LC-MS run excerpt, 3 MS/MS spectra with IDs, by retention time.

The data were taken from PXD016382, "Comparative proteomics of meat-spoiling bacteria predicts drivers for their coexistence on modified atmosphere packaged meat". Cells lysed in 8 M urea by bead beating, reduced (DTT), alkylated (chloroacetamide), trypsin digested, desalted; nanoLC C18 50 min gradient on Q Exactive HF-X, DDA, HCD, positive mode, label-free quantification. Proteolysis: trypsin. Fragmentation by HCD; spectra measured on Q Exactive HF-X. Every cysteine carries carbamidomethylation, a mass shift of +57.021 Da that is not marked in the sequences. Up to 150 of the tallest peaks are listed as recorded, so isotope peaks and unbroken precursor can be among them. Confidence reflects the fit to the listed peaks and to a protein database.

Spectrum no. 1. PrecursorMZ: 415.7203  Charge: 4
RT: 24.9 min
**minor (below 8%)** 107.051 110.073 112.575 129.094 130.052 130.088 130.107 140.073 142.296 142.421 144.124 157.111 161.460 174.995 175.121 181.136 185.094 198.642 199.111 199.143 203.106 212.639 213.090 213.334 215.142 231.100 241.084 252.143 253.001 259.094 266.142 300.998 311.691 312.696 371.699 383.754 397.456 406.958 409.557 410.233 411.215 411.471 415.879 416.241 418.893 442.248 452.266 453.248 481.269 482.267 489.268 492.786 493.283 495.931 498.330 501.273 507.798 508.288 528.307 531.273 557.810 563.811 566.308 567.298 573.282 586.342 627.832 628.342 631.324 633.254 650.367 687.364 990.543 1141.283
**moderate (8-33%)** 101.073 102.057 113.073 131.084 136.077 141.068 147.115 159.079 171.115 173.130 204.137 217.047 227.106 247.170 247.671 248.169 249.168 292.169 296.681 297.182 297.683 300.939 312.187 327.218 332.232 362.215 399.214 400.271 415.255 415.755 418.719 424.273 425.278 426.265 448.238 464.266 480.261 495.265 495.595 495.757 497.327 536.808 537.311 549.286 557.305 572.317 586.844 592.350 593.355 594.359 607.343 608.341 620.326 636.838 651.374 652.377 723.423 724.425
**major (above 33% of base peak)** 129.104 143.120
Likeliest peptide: GTQTEEYKPEPPRK, 0.99
Annotation: 129.104 is y1-H2O, 723.423 is y6, 497.327 is y4, 131.084 is a2, 249.168 is y4++, 362.215 is y6++, 159.079 is b2, 102.057 is imm E, 136.077 is imm Y, 724.425 is y6 13C, 426.265 is y7++, 141.068 is b2-H2O, 147.115 is y1, 572.317 is y9++, 101.073 is imm Q, 400.271 is y3, 636.838 is y10++, 480.261 is int EPPR, 411.215 is parent-H2O++++, 498.330 is y4 13C, 130.088 is y1-NH3, 687.364 is y11++, 627.832 is y10-H2O++, 507.798 is y8++, 130.107 is y1-H2O 13C, 563.811 is y9-NH3++, 501.273 is y12+++
Probably co-isolated: AVRPPEPYKGK [z=3] - 171.115 is b2, 204.137 is y2, 327.218 is b3, 332.232 is y3, 424.273 is b4, 592.350 is y5, 650.367 is b6

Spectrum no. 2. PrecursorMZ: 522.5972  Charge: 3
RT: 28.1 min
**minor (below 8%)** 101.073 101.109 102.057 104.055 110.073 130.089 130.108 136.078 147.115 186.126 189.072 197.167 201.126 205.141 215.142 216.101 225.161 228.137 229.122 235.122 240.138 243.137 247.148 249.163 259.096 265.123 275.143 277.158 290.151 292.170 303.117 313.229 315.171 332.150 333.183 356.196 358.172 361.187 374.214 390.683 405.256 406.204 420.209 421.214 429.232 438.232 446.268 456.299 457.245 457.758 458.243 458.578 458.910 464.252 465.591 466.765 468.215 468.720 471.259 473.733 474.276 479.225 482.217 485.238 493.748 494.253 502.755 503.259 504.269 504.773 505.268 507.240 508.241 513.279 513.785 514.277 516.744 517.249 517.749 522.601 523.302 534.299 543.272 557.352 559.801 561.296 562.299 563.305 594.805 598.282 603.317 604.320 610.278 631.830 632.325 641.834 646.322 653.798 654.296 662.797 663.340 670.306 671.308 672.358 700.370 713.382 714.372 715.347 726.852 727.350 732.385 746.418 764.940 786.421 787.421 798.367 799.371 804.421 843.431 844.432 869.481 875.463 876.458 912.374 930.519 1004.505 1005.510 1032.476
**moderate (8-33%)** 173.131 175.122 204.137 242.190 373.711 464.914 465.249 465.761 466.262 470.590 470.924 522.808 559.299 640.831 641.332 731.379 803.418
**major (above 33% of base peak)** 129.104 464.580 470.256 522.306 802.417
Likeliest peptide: LKEYPHQYSGGMR, 0.90
Annotation: 242.190 is b2, 175.122 is y1, 516.744 is y9++, 670.306 is y6, 136.078 is imm Y, 798.367 is y7, 468.215 is y8++, 517.249 is y9++ 13C, 104.055 is imm M, 507.240 is y5, 662.797 is y11++, 654.296 is y11-H2O++ 13C, 653.798 is y11-H2O++, 726.852 is y12++, 1032.476 is y9, 110.073 is imm H, 727.350 is y12++ 13C, 101.073 is imm Q, 102.057 is imm E, 534.299 is b4, 101.109 is imm K, 225.161 is b2-NH3, 390.683 is y7-H2O++, 420.209 is y4, 799.371 is y7 13C, 598.282 is y10++, 517.749 is y9++ 13C2, 468.720 is y8++ 13C, 671.308 is y6 13C, 508.241 is y5 13C
Probably co-isolated: IKAQELADR [z=2] - 290.151 is y2, 313.229 is b3, 361.187 is y3, 474.276 is y4, 603.317 is y5, 731.379 is y6, 802.417 is y7, 869.481 is b8

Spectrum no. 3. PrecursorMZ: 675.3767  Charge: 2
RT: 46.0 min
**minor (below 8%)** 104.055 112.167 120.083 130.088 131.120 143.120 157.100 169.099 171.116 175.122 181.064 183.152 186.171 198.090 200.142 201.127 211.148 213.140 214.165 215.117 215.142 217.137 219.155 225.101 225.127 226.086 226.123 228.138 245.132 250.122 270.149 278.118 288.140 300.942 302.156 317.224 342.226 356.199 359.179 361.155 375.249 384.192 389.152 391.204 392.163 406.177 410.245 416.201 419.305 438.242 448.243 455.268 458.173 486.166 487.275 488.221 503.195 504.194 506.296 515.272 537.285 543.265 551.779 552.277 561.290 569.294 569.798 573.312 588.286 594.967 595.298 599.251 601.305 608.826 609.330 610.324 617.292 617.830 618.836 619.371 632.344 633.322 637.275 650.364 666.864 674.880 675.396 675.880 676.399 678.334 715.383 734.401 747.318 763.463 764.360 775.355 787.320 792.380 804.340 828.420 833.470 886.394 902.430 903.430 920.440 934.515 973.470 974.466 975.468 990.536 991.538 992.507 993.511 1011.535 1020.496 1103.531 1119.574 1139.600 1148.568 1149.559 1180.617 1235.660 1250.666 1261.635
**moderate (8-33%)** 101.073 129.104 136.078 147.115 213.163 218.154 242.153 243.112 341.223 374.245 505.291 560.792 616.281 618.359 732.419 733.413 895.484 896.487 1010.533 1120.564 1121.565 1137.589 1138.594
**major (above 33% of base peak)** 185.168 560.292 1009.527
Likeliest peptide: VIQNYNLMGVAK, 0.99
Annotation: 185.168 is a2, 1009.527 is y9, 213.163 is b2, 374.245 is y4, 1137.589 is y10, 101.073 is imm Q, 732.419 is y7, 218.154 is y2, 1120.564 is y10-NH3, 505.291 is y5, 895.484 is y8, 1138.594 is y10 13C, 1010.533 is y9 13C, 147.115 is y1, 341.223 is b3, 242.153 is int IQ, 136.078 is imm Y, 243.112 is int QN, 129.104 is y1-H2O, 1121.565 is y10-NH3 13C, 896.487 is y8 13C, 186.171 is a2 13C, 278.118 is int NY, 992.507 is y9-NH3, 317.224 is y3, 200.142 is y2-H2O, 130.088 is y1-NH3, 506.296 is y5 13C, 375.249 is y4 13C, 569.294 is y10++, 455.268 is b4, 1139.600 is y10 13C2, 214.165 is b2 13C, 302.156 is int LMG, 215.117 is int QN-CO, 356.199 is int IQN, 1011.535 is y9 13C2, 601.305 is b5-NH3, 569.798 is y10++ 13C, 406.177 is int QNY, 143.120 is int VA-CO, 228.138 is int NL, 438.242 is b4-NH3, 359.179 is int NLM, 391.204 is int YNL, 219.155 is y2 13C, 392.163 is int NYN, 416.201 is int NLMG, 993.511 is y9-NH3 13C, 250.122 is int NY-CO, 201.127 is y2-NH3, 448.243 is y8++, 104.055 is imm M, 171.116 is int VA, 342.226 is b3 13C, 1250.666 is y11, 666.864 is parent-NH3++, 157.100 is int GV, 288.140 is int MGV